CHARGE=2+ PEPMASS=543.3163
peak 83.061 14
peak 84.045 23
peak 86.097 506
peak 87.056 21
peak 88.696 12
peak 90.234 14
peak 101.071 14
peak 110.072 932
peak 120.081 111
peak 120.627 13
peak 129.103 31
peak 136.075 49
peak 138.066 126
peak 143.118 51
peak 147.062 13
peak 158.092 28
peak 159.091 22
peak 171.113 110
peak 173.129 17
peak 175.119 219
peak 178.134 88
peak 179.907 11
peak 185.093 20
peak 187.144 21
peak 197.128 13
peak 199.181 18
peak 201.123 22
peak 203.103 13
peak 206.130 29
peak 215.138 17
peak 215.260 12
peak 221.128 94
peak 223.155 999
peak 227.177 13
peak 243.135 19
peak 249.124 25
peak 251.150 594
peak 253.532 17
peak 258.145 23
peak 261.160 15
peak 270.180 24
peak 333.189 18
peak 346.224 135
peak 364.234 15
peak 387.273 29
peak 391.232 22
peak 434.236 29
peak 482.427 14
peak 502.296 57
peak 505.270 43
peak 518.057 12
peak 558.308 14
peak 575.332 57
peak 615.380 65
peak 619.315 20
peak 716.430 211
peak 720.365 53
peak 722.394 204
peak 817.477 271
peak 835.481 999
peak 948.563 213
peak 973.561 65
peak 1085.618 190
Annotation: y1 (175.119), y4 (575.332), y5 (722.394), y6 (835.481), y7 (948.563), b2 (251.150), b3 (364.234), y1-NH3 (158.092), y4-NH3 (558.308), y6-H2O (817.477), b3-H2O (346.224), a2 (223.155), internal-TL-CO (187.144), internal-TL-H2O (197.128), internal-II-CO (199.181), internal-TL (215.138), internal-II (227.177), internal-IF (261.160), immonium L/I (86.097), immonium H (110.072), immonium F (120.081), immonium W (159.091)
Best candidate: HIIFWTLR (confidence 0.99)
Mods: none
Mass error: -0.1 ppm
Matched intensity: 76%
Bonds covered: 5 of 7
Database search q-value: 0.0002
From protein: Echinoderm microtubule-associated protein-like 6 (NEMVEDRAFT_v1g83511, A7RIZ6)
Residues: 173-180
Organism: Nematostella vectensis
Precursor neutral mass: 1084.618 Da
Residues whose order the peaks leave open: W5-L7

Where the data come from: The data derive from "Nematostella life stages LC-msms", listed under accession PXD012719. The biological material was derived from Nematostella vectensis. Peptides were generated by digestion with trypsin. Recorded on Q Exactive. Processing: isotope clusters collapsed and converted to charge 1; other peaks left as measured.